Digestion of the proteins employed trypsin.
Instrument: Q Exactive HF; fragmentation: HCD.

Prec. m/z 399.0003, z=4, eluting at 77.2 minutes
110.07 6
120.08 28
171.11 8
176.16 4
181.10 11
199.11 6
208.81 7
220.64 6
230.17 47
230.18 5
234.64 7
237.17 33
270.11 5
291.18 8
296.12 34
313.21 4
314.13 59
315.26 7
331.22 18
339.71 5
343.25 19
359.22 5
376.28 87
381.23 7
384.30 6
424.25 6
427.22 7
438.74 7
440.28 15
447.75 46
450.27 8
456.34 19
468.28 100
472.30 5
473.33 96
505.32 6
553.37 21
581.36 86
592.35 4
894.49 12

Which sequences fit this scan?
  (tmt)-THLPTDLLPK(tmt) | 99%

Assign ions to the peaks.
110.07 imm H | 171.11 PT-28 internal | 181.10 PT-18 internal | 199.11 PT internal | 230.17 cleaved tag | 234.64 b2(2+) | 237.17 y2(2+) | 291.18 b3(2+) | 296.12 PTD-18 internal | 314.13 PTD internal | 331.22 b1 | 339.71 b4(2+) | 376.28 y1 | 381.23 b5-18(2+) | 427.22 LPTD internal | 438.74 b6-18(2+) | 440.28 a2 | 447.75 b6(2+) | 450.27 b2-18 | 468.28 b2 | 473.33 y2 | 553.37 a3 | 581.36 b3 | 894.49 b6

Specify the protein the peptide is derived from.
Sulfotransferase 1B1 (SULT1B1, O43704), residues 108 to 117.

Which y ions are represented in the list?
y1 and y2.

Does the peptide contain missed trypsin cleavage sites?
No site was missed.